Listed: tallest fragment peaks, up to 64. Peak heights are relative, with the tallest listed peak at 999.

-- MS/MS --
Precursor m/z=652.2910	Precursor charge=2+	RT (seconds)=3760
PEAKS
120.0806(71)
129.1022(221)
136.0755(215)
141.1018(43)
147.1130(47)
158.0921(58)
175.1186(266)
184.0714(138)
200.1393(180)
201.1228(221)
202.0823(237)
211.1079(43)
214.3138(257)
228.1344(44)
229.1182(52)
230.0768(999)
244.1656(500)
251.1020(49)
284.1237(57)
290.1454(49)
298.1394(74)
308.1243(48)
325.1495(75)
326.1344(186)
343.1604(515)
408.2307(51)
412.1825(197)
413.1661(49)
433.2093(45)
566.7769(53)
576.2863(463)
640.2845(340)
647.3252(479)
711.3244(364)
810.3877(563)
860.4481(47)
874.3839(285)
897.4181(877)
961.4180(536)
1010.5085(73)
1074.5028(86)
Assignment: NDLSYAGNFM[+15.9949]R
Estimated probability: 99%
Mods: oxidation on M10; Molecular formula: C55H82N16O19S; Calculated monoisotopic mass: 1302.5663 Da; Precursor error: +0.9 ppm; Explained intensity: 79%; Backbone bonds with an ion: 6 of 10; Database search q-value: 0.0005; Observed mass: 1302.567 Da
Peak labels:
m/z 120.08: Imm-F
m/z 136.08: Imm-Y
m/z 158.09: y1-NH3
m/z 175.12: y1
m/z 201.12: internal LS
m/z 202.08: a2
m/z 229.12: internal DL
m/z 230.08: b2
m/z 251.10: internal SY
m/z 325.15: b3-H2O
m/z 326.13: b3-NH3
m/z 343.16: b3
m/z 412.18: b4-H2O
m/z 413.17: b4-NH3
m/z 576.29: y5-CH4SO
m/z 640.28: y5
m/z 647.33: y6-CH4SO
m/z 711.32: y6
m/z 810.39: y7-CH4SO
m/z 874.38: y7
m/z 897.42: y8-CH4SO
m/z 961.42: y8
m/z 1010.51: y9-CH4SO
m/z 1074.50: y9

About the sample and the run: Digestion protease: trypsin. Run on Q Exactive HF.